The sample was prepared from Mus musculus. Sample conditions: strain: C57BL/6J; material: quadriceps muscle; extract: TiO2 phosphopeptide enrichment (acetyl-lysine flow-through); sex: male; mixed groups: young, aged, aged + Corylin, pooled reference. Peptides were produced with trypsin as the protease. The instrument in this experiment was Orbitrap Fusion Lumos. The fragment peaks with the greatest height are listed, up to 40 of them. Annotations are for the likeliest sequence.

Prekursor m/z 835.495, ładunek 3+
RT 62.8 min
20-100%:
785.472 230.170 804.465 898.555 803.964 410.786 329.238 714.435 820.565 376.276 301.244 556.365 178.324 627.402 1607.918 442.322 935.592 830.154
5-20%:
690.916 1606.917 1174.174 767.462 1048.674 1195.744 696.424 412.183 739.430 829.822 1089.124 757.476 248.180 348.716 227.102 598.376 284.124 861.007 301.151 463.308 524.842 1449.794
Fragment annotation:
  227.102 internal-PE
  230.170 whole tag
  284.124 internal-PEG
  301.244 a(1)
  329.238 b(1)
  376.276 y(1)
  410.786 y(3)++
  412.183 internal-PEGQ
  442.322 b(2)
  524.842 y(5)++
  556.365 b(3)
  598.376 y(6)++
  627.402 b(4)
  690.916 y(8)++
  696.424 b(5)-H2O
  714.435 b(5)
  757.476 a(6)
  767.462 b(6)-H2O
  785.472 b(6)
  803.964 y(10)++
  804.465 y(10)++ M+1
  820.565 y(3)
  829.822 p-NH3+++
  830.154 p-NH3+++ M+1
  898.555 b(7)
  935.592 y(4)
  1048.674 y(5)
  1195.744 y(6)
  1606.917 y(10)
  1607.918 y(10) M+1
Proposed peptide: [+229.1629]-VLNASAIPEGQFIDSK[+229.1629]K[+229.1629]
Confidence: confident
Alternatives: none found
Molecular formula: C105[13C]12H193N24[15N]3O32
Calculated monoisotopic mass: 2503.4619 Da
Share of listed intensity explained: 89%
Neutral mass: 2503.463 Da